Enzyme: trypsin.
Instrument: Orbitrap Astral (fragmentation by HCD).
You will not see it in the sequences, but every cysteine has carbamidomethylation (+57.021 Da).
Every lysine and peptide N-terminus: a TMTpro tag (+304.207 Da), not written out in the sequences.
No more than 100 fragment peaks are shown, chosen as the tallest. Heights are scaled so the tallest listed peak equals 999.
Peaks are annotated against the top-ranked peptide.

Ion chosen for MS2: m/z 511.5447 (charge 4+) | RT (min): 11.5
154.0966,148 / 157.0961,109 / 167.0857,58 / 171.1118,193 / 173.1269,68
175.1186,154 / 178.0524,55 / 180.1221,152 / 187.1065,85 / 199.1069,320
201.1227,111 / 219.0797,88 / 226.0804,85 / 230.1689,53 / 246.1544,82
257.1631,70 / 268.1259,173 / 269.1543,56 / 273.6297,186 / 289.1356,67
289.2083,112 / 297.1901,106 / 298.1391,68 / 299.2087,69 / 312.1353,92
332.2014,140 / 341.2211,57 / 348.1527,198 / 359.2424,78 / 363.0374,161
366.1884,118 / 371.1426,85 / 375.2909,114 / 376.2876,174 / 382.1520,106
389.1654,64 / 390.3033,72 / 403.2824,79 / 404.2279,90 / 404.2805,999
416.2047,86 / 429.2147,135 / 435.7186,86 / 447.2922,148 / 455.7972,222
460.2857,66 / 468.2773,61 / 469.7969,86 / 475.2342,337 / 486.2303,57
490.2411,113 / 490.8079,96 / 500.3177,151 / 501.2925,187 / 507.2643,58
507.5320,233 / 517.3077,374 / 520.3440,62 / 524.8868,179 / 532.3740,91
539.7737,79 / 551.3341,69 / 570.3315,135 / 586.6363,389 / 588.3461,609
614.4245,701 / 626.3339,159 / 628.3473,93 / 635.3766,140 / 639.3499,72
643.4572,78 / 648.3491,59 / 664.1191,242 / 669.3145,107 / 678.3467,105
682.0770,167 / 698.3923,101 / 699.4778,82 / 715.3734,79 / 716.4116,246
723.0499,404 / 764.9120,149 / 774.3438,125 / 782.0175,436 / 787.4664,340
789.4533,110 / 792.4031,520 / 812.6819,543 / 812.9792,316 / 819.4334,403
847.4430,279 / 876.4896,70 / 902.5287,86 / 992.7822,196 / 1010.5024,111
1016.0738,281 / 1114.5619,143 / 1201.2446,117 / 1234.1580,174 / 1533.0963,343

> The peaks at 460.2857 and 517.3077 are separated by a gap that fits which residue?
The interval measures 57.0220 and matches glycine (G), residue mass 57.0215.

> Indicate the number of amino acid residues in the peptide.
Peptide length = 17 residues.

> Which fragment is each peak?
404.2805 b1, 614.4245 b3, 588.3461 y6, 517.3077 y5, 847.4430 y8, 716.4116 y7, 376.2876 a1, 175.1186 y1, 180.1221 y3^2, 1114.5619 y11-H2O, 570.3315 y6-H2O, 698.3923 y7-H2O, 246.1544 y2, 715.3734 y14^2, 359.2424 y3, 460.2857 y4

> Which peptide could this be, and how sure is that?
1. VPLPSLSPTMQAGTIAR | 99%